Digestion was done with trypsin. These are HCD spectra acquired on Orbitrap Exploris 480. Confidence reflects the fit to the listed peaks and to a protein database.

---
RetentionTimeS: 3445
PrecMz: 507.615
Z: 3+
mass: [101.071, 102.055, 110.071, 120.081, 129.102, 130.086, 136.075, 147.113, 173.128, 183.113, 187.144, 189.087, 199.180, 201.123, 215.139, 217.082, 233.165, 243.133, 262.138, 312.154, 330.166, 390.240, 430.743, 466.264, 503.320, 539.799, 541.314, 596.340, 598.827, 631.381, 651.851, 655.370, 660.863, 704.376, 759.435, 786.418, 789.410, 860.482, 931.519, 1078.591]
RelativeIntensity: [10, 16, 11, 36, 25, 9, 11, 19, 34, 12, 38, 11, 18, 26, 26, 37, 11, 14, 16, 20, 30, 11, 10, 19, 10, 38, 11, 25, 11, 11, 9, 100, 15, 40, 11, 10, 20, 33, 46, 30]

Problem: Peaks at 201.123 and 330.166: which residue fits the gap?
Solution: A difference of 129.043 is observed; it matches glutamate (E), residue mass 129.043.

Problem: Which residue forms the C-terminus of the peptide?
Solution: Lysine (K)

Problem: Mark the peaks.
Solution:
| m/z | ion |
|---|---|
| 101.071 | imm Q |
| 102.055 | imm E |
| 120.081 | imm F |
| 129.102 | y1-H2O+ |
| 130.086 | y1-NH3+ |
| 147.113 | y1+ |
| 173.128 | a2+ |
| 183.113 | b2-H2O+ |
| 189.087 | internal SE-CO |
| 201.123 | b2+ |
| 215.139 | internal EL-CO |
| 217.082 | internal SE |
| 243.133 | internal EL |
| 262.138 | y2+ |
| 312.154 | b3-H2O+ |
| 330.166 | b3+ |
| 390.240 | y3+ |
| 430.743 | y7++ |
| 466.264 | y8++ |
| 503.320 | y4+ |
| 539.799 | y9++ |
| 596.340 | y10++ |
| 631.381 | y5+ |
| 651.851 | y11-H2O++ |
| 660.863 | y11++ |
| 704.376 | y12++ |
| 759.435 | y6+ |
| 860.482 | y7+ |
| 931.519 | y8+ |
| 1078.591 | y9+ |

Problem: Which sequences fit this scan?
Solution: LSELFATQQLKDK, 0.99

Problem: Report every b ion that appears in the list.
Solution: b2 and b3.

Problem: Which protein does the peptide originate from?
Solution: Multifunctional fusion protein (secD, Q8A3W9, Bacteroides thetaiotaomicron), residues 142 to 154 (not unique: other genes encoding it, 5).

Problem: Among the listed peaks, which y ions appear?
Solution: y1, y2, y3, y4, y5, y6, y7, y8, y9, y10, y11 and y12.

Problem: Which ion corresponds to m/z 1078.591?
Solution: The peak at m/z 1078.591 is assigned to y9+, which represents the last 9 residues (FATQQLKDK), charge 1+.